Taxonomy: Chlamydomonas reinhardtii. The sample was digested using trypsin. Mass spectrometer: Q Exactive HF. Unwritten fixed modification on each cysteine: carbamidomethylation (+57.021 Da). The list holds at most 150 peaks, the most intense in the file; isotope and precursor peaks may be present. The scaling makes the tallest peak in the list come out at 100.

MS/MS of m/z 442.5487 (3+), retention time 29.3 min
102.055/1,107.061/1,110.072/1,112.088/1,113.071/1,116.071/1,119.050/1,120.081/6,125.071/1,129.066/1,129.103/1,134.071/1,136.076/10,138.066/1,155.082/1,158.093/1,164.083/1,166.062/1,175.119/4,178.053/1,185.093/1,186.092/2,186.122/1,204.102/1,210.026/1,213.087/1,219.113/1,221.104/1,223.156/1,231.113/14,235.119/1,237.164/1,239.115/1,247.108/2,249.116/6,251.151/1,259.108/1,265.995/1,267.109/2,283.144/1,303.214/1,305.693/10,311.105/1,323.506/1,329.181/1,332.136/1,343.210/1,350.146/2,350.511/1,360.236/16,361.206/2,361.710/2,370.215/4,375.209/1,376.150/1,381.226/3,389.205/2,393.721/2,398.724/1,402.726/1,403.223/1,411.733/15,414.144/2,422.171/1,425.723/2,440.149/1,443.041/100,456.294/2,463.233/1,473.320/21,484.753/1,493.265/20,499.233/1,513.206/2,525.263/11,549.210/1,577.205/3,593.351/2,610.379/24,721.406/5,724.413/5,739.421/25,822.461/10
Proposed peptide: EFYM(ox)EHIGKR 99%
Mods: oxidation on M4; Precursor mass error: +0.7 ppm; Intensity explained: 52%; Protein: Cytochrome c oxidase subunit 3 (cox3, Q9FV97); Location: 122-131
Assigned peaks:
- 102.055: a1
- 110.072: imm. H
- 112.088: imm. R-NH3
- 120.081: imm. F
- 136.076: imm. Y
- 158.093: y1-NH3
- 175.119: y1
- 223.156: internal HI-CO
- 237.164: y4²⁺
- 239.115: internal EH-CO
- 251.151: internal HI
- 259.108: b2-H2O
- 267.109: internal EH
- 303.214: y2
- 305.693: y5²⁺
- 311.105: internal YM(ox)
- 343.210: y3-NH3
- 350.511: y8³⁺
- 360.236: y3
- 361.206: y6-H2O²⁺
- 361.710: y6-H2O²⁺ isotope
- 370.215: y6²⁺
- 414.144: internal M(ox)EH
- 422.171: b3-H2O
- 440.149: internal YM(ox)E
- 456.294: y4-NH3
- 473.320: y4
- 493.265: y8-CH4SO²⁺
- 525.263: y8²⁺
- 577.205: internal YM(ox)EH
- 593.351: y5-NH3
- 610.379: y5
- 721.406: y6-H2O
- 739.421: y6
- 822.461: y7-CH4SO